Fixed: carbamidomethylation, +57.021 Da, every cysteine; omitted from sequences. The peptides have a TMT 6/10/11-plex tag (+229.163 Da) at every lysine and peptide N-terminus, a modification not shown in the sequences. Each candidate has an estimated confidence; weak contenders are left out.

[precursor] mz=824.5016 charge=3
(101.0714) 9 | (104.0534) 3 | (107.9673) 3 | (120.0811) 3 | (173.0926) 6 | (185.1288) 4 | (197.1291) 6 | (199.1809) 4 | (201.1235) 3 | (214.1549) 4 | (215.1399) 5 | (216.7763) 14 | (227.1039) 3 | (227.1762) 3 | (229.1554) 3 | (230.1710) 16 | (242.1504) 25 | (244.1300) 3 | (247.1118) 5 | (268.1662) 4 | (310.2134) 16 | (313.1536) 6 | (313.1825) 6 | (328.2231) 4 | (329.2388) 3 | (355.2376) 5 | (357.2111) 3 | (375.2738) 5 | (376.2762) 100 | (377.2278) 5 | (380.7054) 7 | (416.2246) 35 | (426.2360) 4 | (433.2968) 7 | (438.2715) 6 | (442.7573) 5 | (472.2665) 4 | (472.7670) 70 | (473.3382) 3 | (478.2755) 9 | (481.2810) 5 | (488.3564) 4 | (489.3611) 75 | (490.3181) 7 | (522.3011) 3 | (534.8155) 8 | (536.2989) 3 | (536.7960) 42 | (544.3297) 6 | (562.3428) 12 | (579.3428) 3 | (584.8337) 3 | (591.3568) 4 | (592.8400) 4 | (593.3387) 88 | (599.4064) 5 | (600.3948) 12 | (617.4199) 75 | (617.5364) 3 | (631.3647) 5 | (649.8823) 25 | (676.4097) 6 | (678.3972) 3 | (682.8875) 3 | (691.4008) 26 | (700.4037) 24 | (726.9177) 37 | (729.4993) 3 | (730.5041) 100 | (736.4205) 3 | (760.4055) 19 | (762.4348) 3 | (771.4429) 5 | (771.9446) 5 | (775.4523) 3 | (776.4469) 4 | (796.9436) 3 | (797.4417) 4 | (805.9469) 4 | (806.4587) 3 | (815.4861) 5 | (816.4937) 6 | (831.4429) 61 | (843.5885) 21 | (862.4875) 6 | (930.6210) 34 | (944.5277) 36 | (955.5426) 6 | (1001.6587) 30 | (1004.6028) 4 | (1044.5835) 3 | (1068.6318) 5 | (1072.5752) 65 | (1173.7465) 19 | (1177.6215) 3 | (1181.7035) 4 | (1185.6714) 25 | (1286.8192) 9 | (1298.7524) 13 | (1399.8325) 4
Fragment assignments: 376.2762 y1; 489.3611 y2; 617.4199 y3; 730.5041 y4; 843.5885 y5; 930.6210 y6; 1001.6587 y7; 1173.7465 y9; 1286.8192 y10; 329.2388 b1; 544.3297 b3; 631.3647 b4; 760.4055 b5; 831.4429 b6; 944.5277 b7; 1185.6714 b9; 1298.7524 b10; 599.4064 y3-H2O; 600.3948 y3-NH3; 173.0926 int. TA; 185.1288 int. AL; 197.1291 int. LT-H2O; 199.1809 int. IL-CO; 201.1235 int. SI; 214.1549 int. LQ-CO; 215.1399 int. LT; 227.1762 int. IL; 242.1504 int. LQ; 244.1300 int. TAA; 310.2134 int. ILT-H2O; 328.2231 int. ILT; 355.2376 int. LQI; 357.2111 int. LTAA; 101.0714 immonium Q; 230.1710 whole tag
Top candidate: VSQSEALQILTAASILQIK, very strong
Calculated mass: 2470.4776 Da | Mass error: +2.2 ppm | Intensity explained: 53% | Cleavages seen: 15 of 18 | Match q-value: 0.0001 | From protein: Zinc finger and BTB domain containing 20 (Zbtb20, D4A1U1) | Species: Rattus norvegicus | Precursor neutral mass: 2470.483 Da

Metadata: The sample derives from Rattus norvegicus. The proteins had been digested by trypsin. Spectra from Q Exactive HF, fragmentation method HCD.